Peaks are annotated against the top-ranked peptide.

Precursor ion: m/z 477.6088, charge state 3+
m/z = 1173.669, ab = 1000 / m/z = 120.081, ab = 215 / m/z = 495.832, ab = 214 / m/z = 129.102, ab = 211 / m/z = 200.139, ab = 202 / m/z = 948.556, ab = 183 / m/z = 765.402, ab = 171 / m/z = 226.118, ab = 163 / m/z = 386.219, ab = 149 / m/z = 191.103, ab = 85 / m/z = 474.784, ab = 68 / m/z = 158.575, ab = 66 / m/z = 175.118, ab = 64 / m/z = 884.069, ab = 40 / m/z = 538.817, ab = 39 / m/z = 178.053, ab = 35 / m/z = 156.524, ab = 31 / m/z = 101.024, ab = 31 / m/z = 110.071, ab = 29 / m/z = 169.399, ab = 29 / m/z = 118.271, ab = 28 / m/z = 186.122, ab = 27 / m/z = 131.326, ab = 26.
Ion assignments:
- y1, 175.118
- y8, 948.556
- y8 2+, 474.784
- y9 2+, 538.817
- y10, 1173.669
- y3-NH3 2+, 200.139
- internal-PQ, 226.118
Putative peptide: SGLPQAALNYIKR 0.90
Formula: C64H107N19O18 | Precursor error: +0.3 ppm | Cleavages seen: 4 of 12 | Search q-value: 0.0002 | Residues the ladder does not order: S1-L3, A6-K12

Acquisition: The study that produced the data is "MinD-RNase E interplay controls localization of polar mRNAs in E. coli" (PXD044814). The sample material stems from Escherichia coli. Sample details: strain: chi1488 (minicell-producing); material: minicells (cell poles); extract: anti-GFP pull-down of MS2-GFP-bound RNA, on-bead tryptic digest. The proteins underwent trypsin digestion. Spectra from Q Exactive Plus. Multiply charged fragments may be listed at their singly charged m/z, since the data were charge-deconvoluted.